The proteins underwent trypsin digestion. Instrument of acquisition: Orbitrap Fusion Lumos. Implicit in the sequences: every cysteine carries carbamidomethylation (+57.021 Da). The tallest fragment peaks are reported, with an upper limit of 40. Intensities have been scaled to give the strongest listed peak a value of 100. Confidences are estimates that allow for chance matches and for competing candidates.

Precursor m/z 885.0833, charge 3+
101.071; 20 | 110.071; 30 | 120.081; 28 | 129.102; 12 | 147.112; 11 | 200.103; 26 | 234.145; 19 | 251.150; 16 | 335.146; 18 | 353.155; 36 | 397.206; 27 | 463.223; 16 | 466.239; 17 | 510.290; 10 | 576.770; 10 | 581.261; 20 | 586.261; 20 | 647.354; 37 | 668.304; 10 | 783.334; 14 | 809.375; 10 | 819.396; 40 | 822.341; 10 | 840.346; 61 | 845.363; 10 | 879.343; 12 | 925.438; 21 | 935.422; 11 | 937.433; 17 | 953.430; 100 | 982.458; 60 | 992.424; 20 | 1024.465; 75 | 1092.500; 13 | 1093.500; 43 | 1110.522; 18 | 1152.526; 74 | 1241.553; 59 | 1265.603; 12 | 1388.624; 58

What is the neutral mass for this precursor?
2652.228 Da, found by subtracting 1.00728 from the m/z and multiplying the difference by 3.

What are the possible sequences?
SQHLDSDGLAQIFMQYGDHLYSK
Reliability: firm, 99%

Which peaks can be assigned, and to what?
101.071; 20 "imm Q" | 110.071; 30 "imm H" | 120.081; 28 "imm F" | 129.102; 12 "y1-H2O" | 147.112; 11 "y1" | 200.103; 26 "internal AQ" | 234.145; 19 "y2" | 251.150; 16 "internal HL" | 335.146; 18 "b3-H2O" | 353.155; 36 "b3" | 397.206; 27 "y3" | 463.223; 16 "unknown" | 466.239; 17 "b4" | 510.290; 10 "y4" | 576.770; 10 "b11^2+" | 581.261; 20 "b5" | 586.261; 20 "unknown" | 647.354; 37 "y5" | 668.304; 10 "b6" | 783.334; 14 "unknown" | 809.375; 10 "unknown" | 819.396; 40 "y7" | 822.341; 10 "b8-H2O" | 840.346; 61 "b8" | 845.363; 10 "unknown" | 879.343; 12 "unknown" | 925.438; 21 "a9" | 935.422; 11 "b9-H2O" | 937.433; 17 "b17-H2O^2+" | 953.430; 100 "b9" | 982.458; 60 "y8" | 992.424; 20 "unknown" | 1024.465; 75 "b10" | 1092.500; 13 "y9-H2O" | 1093.500; 43 "y9-NH3" | 1110.522; 18 "y9" | 1152.526; 74 "b11" | 1241.553; 59 "y10" | 1265.603; 12 "b12" | 1388.624; 58 "y11"

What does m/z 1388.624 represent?
The peak at m/z 1388.624 belongs to y11, i.e. the last 11 residues (FMQYGDHLYSK), charge 1+.